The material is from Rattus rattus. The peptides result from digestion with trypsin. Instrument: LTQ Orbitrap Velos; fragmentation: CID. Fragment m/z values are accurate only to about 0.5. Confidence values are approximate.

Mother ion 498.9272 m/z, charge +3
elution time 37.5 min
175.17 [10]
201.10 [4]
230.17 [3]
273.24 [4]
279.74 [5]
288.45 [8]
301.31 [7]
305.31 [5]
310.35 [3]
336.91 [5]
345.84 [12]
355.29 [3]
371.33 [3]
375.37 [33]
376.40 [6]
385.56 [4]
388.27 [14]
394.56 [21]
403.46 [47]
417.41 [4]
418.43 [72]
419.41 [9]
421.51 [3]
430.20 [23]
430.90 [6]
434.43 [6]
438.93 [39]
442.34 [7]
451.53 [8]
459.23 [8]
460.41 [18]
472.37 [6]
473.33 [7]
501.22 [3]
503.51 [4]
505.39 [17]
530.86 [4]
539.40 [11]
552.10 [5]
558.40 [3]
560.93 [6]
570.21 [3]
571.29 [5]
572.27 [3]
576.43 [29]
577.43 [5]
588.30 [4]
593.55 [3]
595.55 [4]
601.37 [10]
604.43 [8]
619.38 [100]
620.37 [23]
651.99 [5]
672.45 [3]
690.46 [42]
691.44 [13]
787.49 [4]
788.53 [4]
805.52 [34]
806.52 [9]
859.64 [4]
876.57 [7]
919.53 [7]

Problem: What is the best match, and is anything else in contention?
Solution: (+304.21)-LSANDAEDSLR (99%)

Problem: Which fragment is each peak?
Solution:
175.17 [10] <y1>
201.10 [4] <?>
230.17 [3] <?>
273.24 [4] <?>
279.74 [5] <?>
288.45 [8] <?>
301.31 [7] <?>
305.31 [5] <?>
310.35 [3] <y5^2>
336.91 [5] <?>
345.84 [12] <y6^2>
355.29 [3] <?>
371.33 [3] <?>
375.37 [33] <y3>
376.40 [6] <y3 M+1>
385.56 [4] <?>
388.27 [14] <?>
394.56 [21] <?>
403.46 [47] <y7^2 or b5^2>
417.41 [4] <?>
418.43 [72] <b1>
419.41 [9] <b1 M+1>
421.51 [3] <?>
430.20 [23] <?>
430.90 [6] <?>
434.43 [6] <?>
438.93 [39] <b6^2>
442.34 [7] <?>
451.53 [8] <?>
459.23 [8] <?>
460.41 [18] <y8^2>
472.37 [6] <y4-H2O>
473.33 [7] <y4-NH3>
501.22 [3] <?>
503.51 [4] <?>
505.39 [17] <b2>
530.86 [4] <?>
539.40 [11] <y10^2>
552.10 [5] <?>
558.40 [3] <b3-H2O>
560.93 [6] <b8^2>
570.21 [3] <?>
571.29 [5] <?>
572.27 [3] <?>
576.43 [29] <b3>
577.43 [5] <b3 M+1>
588.30 [4] <?>
593.55 [3] <?>
595.55 [4] <?>
601.37 [10] <y5-H2O>
604.43 [8] <b9^2>
619.38 [100] <y5>
620.37 [23] <y5 M+1>
651.99 [5] <?>
672.45 [3] <?>
690.46 [42] <y6 or b4>
691.44 [13] <?>
787.49 [4] <?>
788.53 [4] <?>
805.52 [34] <b5 or y7>
806.52 [9] <?>
859.64 [4] <?>
876.57 [7] <b6>
919.53 [7] <y8>

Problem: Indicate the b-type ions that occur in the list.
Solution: b1, b2, b3, b6, b8 and b9.

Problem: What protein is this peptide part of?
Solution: GPI inositol-deacylase (Pgap1, Q765A7, Rattus norvegicus), residues 804 to 814.

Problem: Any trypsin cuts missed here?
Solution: No.